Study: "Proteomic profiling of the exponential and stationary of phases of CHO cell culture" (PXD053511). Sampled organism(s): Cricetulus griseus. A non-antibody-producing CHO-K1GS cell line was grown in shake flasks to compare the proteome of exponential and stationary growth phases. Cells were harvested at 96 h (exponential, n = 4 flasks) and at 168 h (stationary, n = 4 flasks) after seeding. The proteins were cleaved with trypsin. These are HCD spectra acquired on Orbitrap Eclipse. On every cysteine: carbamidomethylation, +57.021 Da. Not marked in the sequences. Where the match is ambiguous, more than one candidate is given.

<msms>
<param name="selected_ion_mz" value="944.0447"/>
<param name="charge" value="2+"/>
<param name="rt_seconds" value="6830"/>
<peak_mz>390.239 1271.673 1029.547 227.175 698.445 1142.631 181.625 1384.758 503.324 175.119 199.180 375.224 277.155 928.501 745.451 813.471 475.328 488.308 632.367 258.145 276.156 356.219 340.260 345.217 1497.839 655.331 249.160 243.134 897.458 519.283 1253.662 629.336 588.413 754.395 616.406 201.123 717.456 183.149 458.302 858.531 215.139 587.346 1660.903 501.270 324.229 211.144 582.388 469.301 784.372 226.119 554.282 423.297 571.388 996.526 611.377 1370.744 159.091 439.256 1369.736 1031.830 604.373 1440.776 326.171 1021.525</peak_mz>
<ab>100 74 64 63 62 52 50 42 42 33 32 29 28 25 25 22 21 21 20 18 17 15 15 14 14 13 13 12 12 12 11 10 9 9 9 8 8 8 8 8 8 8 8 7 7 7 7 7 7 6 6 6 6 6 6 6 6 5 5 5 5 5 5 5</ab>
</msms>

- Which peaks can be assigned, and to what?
  y2 at 276.16, y3 at 375.22, y4 at 488.31, y6 at 698.45, y7 at 813.47, y8 at 928.50, y9 at 1029.55, y10 at 1142.63, y11 at 1271.67, y12 at 1384.76, y13 at 1497.84, y14 at 1660.90, b2 at 227.18, b3 at 390.24, b4 at 503.32, b5 at 616.41, b6 at 745.45, b7 at 858.53, y2-H2O at 258.15, y11-H2O at 1253.66, a2 at 199.18, a4 at 475.33, a5 at 588.41, a6 at 717.46, internal PI-CO at 183.15, internal PI at 211.14, internal LT at 215.14, internal LE at 243.13, internal LY-CO at 249.16, internal LY at 277.16, internal PII at 324.23, internal DPI at 326.17, internal LLE at 356.22, internal PIIV at 423.30, internal DPII at 439.26, internal LLEL at 469.30, internal YLLE at 519.28

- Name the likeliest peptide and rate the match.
  LLYLLELTDDPIIVEK (prob. 0.99)

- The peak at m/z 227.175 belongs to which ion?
  The identity of the m/z 227.175 peak is b2: the first 2 residues (LL), charge 1+.